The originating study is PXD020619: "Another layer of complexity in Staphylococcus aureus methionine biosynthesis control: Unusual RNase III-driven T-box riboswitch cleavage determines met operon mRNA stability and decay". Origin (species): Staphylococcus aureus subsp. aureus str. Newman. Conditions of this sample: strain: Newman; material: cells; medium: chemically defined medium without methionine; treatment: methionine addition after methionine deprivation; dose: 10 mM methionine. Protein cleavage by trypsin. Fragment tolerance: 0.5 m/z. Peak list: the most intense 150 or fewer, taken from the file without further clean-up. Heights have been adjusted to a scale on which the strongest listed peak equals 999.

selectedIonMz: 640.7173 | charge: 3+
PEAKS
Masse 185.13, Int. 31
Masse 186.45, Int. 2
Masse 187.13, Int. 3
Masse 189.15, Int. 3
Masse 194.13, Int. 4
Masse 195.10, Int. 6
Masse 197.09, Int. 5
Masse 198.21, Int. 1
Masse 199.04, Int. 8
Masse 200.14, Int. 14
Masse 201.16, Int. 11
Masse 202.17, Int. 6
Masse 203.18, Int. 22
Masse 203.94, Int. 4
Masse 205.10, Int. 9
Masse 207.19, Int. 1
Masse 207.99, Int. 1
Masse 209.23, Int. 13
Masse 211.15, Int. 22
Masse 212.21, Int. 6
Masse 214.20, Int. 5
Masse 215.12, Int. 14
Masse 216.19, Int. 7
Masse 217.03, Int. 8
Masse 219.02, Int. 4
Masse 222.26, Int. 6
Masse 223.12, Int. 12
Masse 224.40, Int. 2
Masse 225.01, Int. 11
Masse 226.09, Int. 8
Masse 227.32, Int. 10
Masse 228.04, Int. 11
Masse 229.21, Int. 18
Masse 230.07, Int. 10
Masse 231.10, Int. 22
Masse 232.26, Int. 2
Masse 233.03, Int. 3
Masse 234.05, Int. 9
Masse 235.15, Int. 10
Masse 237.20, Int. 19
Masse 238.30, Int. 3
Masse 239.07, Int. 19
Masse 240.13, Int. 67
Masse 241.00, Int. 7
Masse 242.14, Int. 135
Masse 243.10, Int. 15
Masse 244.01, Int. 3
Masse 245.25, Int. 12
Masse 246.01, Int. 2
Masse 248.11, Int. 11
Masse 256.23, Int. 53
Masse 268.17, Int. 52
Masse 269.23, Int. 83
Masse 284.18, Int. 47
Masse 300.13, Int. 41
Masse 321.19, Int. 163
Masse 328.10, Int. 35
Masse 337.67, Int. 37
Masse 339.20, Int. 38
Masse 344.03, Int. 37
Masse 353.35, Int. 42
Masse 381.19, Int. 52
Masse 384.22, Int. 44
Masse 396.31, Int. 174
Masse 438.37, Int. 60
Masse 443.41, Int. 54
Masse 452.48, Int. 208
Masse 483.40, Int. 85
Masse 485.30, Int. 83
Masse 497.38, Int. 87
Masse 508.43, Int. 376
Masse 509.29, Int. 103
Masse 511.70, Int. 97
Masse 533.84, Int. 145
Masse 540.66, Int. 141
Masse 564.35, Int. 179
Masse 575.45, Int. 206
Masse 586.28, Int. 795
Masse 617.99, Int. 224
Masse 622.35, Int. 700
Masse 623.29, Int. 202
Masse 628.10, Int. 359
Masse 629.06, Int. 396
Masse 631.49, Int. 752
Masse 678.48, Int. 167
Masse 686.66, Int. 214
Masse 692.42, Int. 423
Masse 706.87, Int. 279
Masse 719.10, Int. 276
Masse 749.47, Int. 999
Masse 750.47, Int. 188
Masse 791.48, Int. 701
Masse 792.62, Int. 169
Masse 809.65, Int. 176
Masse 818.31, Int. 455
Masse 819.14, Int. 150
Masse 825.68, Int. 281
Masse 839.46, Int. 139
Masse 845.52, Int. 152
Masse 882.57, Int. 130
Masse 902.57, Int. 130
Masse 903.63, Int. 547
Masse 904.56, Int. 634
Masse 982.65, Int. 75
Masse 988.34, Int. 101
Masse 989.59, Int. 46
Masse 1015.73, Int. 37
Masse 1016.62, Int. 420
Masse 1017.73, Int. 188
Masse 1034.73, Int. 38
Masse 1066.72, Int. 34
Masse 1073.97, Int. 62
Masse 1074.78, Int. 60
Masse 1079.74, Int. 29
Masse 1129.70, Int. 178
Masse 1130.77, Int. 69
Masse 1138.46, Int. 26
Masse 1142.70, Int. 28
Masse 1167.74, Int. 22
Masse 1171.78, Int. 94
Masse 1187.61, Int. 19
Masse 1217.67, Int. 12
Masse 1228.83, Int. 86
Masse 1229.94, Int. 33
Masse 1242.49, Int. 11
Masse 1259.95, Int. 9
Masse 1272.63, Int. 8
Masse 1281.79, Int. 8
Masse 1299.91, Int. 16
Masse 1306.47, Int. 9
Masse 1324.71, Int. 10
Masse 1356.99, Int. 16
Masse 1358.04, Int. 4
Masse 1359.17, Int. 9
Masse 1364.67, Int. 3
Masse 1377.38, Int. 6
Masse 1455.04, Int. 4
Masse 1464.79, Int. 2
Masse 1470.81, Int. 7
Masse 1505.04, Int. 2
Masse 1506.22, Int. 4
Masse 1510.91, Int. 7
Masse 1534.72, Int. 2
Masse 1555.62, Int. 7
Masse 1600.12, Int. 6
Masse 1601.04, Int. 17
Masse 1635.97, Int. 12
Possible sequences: {"R[+10.0083]LLDLGAPGIIVQNEK[+8.0142]R[+10.0083]": "99%"}
Modifications: a heavy SILAC label on R1, a heavy SILAC label on K16 and a heavy SILAC label on R17 | Calculated monoisotopic mass: 1919.1311 Da | Cleavages seen: 10 of 16 | Stretches of unproven order: R1-D4, L5-G6, P8-G9, N14-E15
Explained peaks: y1 = 185.13, y2 = 321.19, y6 2+ = 396.31, b9-H2O 2+ = 443.41, b9 2+ = 452.48, b4 = 508.43, b4 isotope = 509.29, y4 = 564.35, y10 2+ = 586.28, y11 2+ = 622.35, b6 = 678.48, y5 = 692.42, y13 2+ = 706.87, b7 = 749.47, b7 isotope = 750.47, y6 = 791.48, y6 isotope = 792.62, b9 = 903.63, y7 = 904.56, b10 = 1016.62, b11 = 1129.70, b11 isotope = 1130.77, y10 = 1171.78, b12 = 1228.83, b12 isotope = 1229.94